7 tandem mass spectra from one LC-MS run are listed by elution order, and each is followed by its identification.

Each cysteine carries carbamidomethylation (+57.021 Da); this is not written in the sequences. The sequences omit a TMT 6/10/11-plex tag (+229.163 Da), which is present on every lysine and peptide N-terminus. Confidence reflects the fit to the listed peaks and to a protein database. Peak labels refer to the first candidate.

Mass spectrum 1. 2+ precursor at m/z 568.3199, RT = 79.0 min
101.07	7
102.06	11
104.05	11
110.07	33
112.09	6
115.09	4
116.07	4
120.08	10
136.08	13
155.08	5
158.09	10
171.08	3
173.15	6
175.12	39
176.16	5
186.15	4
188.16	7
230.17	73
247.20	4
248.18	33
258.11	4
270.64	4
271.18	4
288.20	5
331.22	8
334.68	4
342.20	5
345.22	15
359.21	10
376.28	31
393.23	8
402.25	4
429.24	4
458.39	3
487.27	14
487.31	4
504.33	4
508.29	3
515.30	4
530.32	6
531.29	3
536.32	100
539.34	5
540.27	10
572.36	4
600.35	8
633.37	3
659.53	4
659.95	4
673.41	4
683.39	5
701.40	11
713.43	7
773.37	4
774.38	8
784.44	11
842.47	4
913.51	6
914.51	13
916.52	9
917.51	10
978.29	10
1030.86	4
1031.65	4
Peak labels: 175.12 -> y1 +R; 288.20 -> y2 +I; 359.21 -> b1 +E; 487.27 -> b2 +Q; 600.35 -> b3 +L; 701.40 -> b4 +T; 158.09 -> y1-NH3; 271.18 -> y2-NH3; 713.43 -> y6-CH4SO; 683.39 -> b4-H2O; 784.44 -> b5-CH4SO; 331.22 -> a1; 572.36 -> a3; 673.41 -> a4; 536.32 -> precursor-CH4SO²⁺; 101.07 -> imm(Q); 102.06 -> imm(E); 104.05 -> imm(M); 112.09 -> imm(R-NH3); 230.17 -> intact tag
Suggested sequence: EQLTM(ox)IR
Est. probability: 98%

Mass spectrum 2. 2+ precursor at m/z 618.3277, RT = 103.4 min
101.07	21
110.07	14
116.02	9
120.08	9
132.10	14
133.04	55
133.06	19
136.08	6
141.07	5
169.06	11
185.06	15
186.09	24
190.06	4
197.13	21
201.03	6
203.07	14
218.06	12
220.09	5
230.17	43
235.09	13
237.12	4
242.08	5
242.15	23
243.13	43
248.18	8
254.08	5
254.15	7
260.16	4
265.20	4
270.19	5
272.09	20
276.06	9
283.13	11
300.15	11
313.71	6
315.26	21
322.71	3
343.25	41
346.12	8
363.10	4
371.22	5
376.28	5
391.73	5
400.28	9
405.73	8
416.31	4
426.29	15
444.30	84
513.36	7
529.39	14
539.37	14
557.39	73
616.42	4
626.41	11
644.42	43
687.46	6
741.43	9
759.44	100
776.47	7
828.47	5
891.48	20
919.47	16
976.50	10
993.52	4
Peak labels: 132.10 -> y1 +L; 260.16 -> y2 +Q; 343.25 -> b1 +I; 444.30 -> b2 +T; 557.39 -> b3 +I; 644.42 -> b4 +S; 759.44 -> b5 +D; 919.47 -> b6 +C; 976.50 -> b7 +G; 242.15 -> y2-H2O; 243.13 -> y2-NH3; 300.15 -> y3-NH3; 426.29 -> b2-H2O; 539.37 -> b3-H2O; 626.41 -> b4-H2O; 741.43 -> b5-H2O; 315.26 -> a1; 416.31 -> a2; 529.39 -> a3; 616.42 -> a4; 891.48 -> a6; 185.06 -> internal SD-H2O; 186.09 -> internal GQ; 190.06 -> internal CG-CO; 203.07 -> internal SD; 218.06 -> internal CG; 276.06 -> internal DC; 346.12 -> internal CGQ; 363.10 -> internal SDC; 101.07 -> imm(Q); 133.04 -> imm(C(cam)); 230.17 -> intact tag
Suggested sequence: ITISDCGQL
Est. probability: 99%

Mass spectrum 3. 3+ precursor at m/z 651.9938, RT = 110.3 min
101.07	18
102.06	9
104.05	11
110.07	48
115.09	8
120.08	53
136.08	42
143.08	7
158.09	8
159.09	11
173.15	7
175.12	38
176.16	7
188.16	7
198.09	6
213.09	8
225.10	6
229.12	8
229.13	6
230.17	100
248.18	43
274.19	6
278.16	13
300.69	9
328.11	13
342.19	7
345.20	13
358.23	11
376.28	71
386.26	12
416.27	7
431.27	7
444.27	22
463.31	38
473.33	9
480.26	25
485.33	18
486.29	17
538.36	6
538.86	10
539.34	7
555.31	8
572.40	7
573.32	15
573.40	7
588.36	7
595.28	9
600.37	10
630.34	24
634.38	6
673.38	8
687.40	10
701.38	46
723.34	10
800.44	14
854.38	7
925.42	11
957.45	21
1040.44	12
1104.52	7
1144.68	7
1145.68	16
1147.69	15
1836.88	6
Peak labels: 376.28 -> y1 +K; 463.31 -> y2 +S; 600.37 -> y3 +H; 300.69 -> y3²⁺; 687.40 -> y4 +S; 345.20 -> b1 +D; 444.27 -> b2 +V; 630.34 -> b3 +W; 957.45 -> b6 +PDD; 1104.52 -> b7 +F; 416.27 -> a2; 328.11 -> internal PDD; 110.07 -> imm(H); 120.08 -> imm(F); 136.08 -> imm(Y); 159.09 -> imm(W); 230.17 -> intact tag
Suggested sequence: DVWPDDFYSHSK
Est. probability: 98%
Further peaks fit a co-eluting peptide: QQSQVLDAMQDSFAR, 3+, precursor 651.66. Ions: 175.12 -> y1; 480.26 -> y4; 486.29 -> b2; 573.32 -> b3; 595.28 -> y5; 701.38 -> b4; 723.34 -> y6; 800.44 -> b5; 854.38 -> y7; 925.42 -> y8; 1040.44 -> y9

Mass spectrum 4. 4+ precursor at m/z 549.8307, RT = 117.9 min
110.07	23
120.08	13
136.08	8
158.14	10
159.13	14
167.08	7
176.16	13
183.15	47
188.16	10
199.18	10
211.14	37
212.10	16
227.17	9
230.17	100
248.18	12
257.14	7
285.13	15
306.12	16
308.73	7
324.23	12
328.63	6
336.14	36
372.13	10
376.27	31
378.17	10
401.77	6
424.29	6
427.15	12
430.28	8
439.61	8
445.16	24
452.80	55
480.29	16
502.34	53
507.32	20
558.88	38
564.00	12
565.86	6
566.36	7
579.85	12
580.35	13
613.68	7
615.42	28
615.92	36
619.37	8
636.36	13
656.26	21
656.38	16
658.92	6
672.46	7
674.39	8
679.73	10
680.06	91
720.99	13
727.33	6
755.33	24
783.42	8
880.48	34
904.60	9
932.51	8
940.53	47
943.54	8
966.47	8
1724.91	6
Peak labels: 376.27 -> y1 +K; 507.32 -> y2 +M; 636.36 -> y3 +E; 783.42 -> y4 +F; 880.48 -> y5 +P; 619.37 -> y6²⁺ +K; 480.29 -> b4²⁺; 658.92 -> b5²⁺ +K; 439.61 -> b5³⁺; 564.00 -> b8³⁺ +PFE; 120.08 -> imm(F); 230.17 -> intact tag
Suggested sequence: GKWEKPFEMK
Est. probability: 90%

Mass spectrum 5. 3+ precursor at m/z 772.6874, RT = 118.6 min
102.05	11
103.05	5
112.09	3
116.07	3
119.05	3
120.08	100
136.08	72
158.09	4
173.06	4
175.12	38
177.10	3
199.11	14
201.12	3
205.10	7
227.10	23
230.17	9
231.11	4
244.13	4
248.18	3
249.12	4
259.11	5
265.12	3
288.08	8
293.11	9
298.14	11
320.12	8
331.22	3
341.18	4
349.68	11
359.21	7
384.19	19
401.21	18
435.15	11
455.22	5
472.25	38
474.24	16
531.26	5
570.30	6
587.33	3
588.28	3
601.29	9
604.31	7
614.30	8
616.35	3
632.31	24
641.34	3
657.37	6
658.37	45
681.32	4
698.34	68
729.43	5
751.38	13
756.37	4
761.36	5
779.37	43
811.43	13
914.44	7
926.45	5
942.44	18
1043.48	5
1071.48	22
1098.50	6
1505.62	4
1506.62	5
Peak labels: 175.12 -> y1 +R; 401.21 -> y3 +PE; 472.25 -> y4 +A; 601.29 -> y5 +E; 698.34 -> y6 +P; 349.68 -> y6²⁺; 811.43 -> y7 +I; 926.45 -> y8 +D; 1098.50 -> y10 +GD; 359.21 -> b1 +E; 474.24 -> b2 +D; 531.26 -> b3 +G; 632.31 -> b4 +T; 779.37 -> b5 +F; 942.44 -> b6 +Y; 1071.48 -> b7 +E; 1505.62 -> b11; 158.09 -> y1-NH3; 384.19 -> y3-NH3; 455.22 -> y4-NH3; 681.32 -> y6-NH3; 614.30 -> b4-H2O; 761.36 -> b5-H2O; 331.22 -> a1; 604.31 -> a4; 751.38 -> a5; 914.44 -> a6; 1043.48 -> a7; 173.06 -> internal DG; 177.10 -> internal FG-CO; 199.11 -> internal PE-CO; 205.10 -> internal FG; 227.10 -> internal PE; 231.11 -> internal TF-H2O; 249.12 -> internal TF; 265.12 -> internal YE-CO; 288.08 -> internal GDD; 293.11 -> internal YE; 298.14 -> internal PEA; 320.12 -> internal FGD; 435.15 -> internal FGDD; 102.05 -> imm(E); 112.09 -> imm(R-NH3); 120.08 -> imm(F); 136.08 -> imm(Y); 230.17 -> intact tag; 1506.62 -> b11 iso1
Suggested sequence: EDGTFYEFGDDIPEAPER
Est. probability: 99%

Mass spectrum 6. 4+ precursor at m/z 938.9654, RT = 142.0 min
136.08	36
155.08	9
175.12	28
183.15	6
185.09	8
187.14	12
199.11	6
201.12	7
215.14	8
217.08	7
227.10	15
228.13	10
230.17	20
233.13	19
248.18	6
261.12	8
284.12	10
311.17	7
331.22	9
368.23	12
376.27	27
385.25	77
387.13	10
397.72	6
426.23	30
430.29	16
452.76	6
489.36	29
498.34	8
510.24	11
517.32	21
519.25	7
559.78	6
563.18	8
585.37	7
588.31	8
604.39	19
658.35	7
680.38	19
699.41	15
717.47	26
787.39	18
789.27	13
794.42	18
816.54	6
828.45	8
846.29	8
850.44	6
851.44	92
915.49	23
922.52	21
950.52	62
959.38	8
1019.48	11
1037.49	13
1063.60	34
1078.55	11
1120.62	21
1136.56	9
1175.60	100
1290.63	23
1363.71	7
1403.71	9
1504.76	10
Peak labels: 175.12 -> y1 +R; 385.25 -> y3 +PL; 498.34 -> y4 +I; 585.37 -> y5 +S; 699.41 -> y6 +N; 828.45 -> y7 +E; 915.49 -> y8 +S; 1078.55 -> y9 +Y; 1175.60 -> y10 +P; 588.31 -> y10²⁺; 1290.63 -> y11 +D; 1403.71 -> y12 +L; 1504.76 -> y13 +T; 331.22 -> b1 +T; 430.29 -> b2 +V; 517.32 -> b3 +S; 680.38 -> b4 +Y; 794.42 -> b5 +N; 851.44 -> b6 +G; 950.52 -> b7 +V; 1063.60 -> b8 +L; 1120.62 -> b9 +G; 368.23 -> y3-NH3; 922.52 -> a7; 155.08 -> internal GP; 187.14 -> internal LT-CO; 199.11 -> internal PE-CO; 201.12 -> internal SI; 215.14 -> internal LT; 217.08 -> internal SE; 227.10 -> internal PE; 228.13 -> internal IN; 233.13 -> internal PY-CO; 261.12 -> internal PY; 284.12 -> internal GPE; 387.13 -> internal PEC; 136.08 -> imm(Y); 230.17 -> intact tag
Suggested sequence: TVSYNGVLGPECGTEDINLTLDPYSENSIPLR
Est. probability: 99%

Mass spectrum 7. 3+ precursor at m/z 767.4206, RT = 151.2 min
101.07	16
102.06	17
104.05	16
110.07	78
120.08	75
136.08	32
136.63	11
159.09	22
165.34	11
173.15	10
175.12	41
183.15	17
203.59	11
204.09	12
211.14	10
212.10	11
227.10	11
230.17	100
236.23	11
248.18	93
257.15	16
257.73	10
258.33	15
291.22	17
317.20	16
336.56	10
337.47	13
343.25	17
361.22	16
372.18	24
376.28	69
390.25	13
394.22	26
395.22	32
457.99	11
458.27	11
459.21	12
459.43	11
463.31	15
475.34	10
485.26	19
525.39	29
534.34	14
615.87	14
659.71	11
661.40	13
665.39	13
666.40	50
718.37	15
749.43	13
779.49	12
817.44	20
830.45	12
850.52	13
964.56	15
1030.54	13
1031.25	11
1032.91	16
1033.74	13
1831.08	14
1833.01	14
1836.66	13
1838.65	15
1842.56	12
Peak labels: 175.12 -> y1 +R; 361.22 -> y3 +VS; 718.37 -> y6 +ELD; 817.44 -> y7 +V; 343.25 -> b1 +L; 666.40 -> b4 +PPE; 779.49 -> b5 +I; 850.52 -> b6 +A; 964.56 -> b7 +N; 459.21 -> y4-NH3; 101.07 -> imm(Q); 102.06 -> imm(E); 104.05 -> imm(M); 120.08 -> imm(F); 230.17 -> intact tag
Suggested sequence: LPPEIANFMQLVELDVSR
Est. probability: 99%

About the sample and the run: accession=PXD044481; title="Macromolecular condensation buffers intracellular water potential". The sample is from Mus musculus. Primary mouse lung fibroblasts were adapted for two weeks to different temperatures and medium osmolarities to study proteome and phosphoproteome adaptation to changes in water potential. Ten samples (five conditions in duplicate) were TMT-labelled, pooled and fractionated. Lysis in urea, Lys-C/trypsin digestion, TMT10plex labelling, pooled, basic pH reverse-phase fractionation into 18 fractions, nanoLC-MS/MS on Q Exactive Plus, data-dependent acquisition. Proteolytic enzyme: trypsin. Peptide fragmentation: HCD.